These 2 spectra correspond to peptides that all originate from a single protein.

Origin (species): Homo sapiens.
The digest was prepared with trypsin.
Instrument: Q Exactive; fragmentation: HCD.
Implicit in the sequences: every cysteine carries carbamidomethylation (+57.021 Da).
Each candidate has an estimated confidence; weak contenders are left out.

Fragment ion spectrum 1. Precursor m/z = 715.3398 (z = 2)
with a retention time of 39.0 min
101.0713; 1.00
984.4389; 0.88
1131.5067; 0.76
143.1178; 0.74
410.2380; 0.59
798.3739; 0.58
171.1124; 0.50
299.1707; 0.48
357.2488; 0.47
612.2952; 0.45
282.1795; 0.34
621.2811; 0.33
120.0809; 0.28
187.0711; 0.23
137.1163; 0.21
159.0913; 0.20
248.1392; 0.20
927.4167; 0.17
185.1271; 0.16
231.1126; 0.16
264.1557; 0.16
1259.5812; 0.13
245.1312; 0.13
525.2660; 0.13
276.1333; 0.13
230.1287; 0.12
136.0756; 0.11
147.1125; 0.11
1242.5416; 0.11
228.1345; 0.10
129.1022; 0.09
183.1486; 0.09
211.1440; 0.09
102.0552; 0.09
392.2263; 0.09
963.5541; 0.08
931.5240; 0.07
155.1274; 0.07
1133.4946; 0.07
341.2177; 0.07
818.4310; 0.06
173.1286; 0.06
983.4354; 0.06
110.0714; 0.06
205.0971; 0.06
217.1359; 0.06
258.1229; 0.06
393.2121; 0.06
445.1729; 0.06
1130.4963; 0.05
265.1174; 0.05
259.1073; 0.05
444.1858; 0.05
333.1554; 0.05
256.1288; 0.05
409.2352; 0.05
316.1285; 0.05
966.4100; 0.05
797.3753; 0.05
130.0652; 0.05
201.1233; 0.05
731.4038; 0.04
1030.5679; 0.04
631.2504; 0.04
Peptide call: AVQFGEWSDQPR[+10.0083]
Est. probability: 0.99
Annotated peaks:
imm Q: 101.0713
imm E: 102.0552
imm F: 120.0809
a2: 143.1178
imm W: 159.0913
b2: 171.1124
y1: 185.1271
int. GE: 187.0711
int. FG: 205.0971
int. VQ: 228.1345
int. QF-28: 248.1392
int. QF: 276.1333
y2: 282.1795
b3: 299.1707
int. EW: 316.1285
int. QFG: 333.1554
y3-18: 392.2263
y3-17: 393.2121
y3: 410.2380
y4: 525.2660
y5: 612.2952
y10-18^2: 621.2811
y6: 798.3739
y7: 927.4167
y8: 984.4389
b10-18: 1130.4963
y9: 1131.5067
y10-17: 1242.5416

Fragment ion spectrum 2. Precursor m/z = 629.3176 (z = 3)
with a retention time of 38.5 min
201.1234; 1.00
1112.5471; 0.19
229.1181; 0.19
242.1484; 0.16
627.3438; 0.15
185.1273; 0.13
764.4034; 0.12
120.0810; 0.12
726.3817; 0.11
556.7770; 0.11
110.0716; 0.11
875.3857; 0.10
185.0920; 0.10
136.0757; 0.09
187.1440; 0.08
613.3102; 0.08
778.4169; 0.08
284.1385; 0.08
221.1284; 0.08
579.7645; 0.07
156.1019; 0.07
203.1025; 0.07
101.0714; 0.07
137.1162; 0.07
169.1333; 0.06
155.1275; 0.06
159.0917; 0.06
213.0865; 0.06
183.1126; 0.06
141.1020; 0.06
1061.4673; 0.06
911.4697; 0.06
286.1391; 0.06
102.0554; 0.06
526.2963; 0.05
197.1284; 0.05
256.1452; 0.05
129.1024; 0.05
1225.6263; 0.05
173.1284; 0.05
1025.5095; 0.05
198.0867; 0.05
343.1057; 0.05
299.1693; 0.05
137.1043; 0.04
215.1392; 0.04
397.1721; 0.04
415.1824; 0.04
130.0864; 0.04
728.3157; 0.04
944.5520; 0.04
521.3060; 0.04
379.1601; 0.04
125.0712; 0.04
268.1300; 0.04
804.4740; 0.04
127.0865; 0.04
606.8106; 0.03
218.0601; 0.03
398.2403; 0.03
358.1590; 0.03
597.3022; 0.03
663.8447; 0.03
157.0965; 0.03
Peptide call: DIETTTISNFHTQVNR[+10.0083]
Est. probability: 0.90
Annotated peaks:
imm Q: 101.0714
imm E: 102.0554
imm H: 110.0716
imm F: 120.0810
int. TT-18: 185.0920
y1: 185.1273
int. TI-28: 187.1440
int. TI-18: 197.1284
a2: 201.1234
int. TT: 203.1025
int. TI: 215.1392
b2: 229.1181
y2: 299.1693
b3: 358.1590
y3: 398.2403
y4: 526.2963
y9^2: 556.7770
y5: 627.3438
y11^2: 663.8447
y6: 764.4034
y7: 911.4697
y8: 1025.5095
y9: 1112.5471
y10: 1225.6263

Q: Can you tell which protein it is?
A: Lysine-specific demethylase 9 (RSBN1, Q5VWQ0).

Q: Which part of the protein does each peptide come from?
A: DIETTTISNFHTQVNR (447-462), AVQFGEWSDQPR (603-614).

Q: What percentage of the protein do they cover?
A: The coverage comes to 28 of 802 residues, or 3%.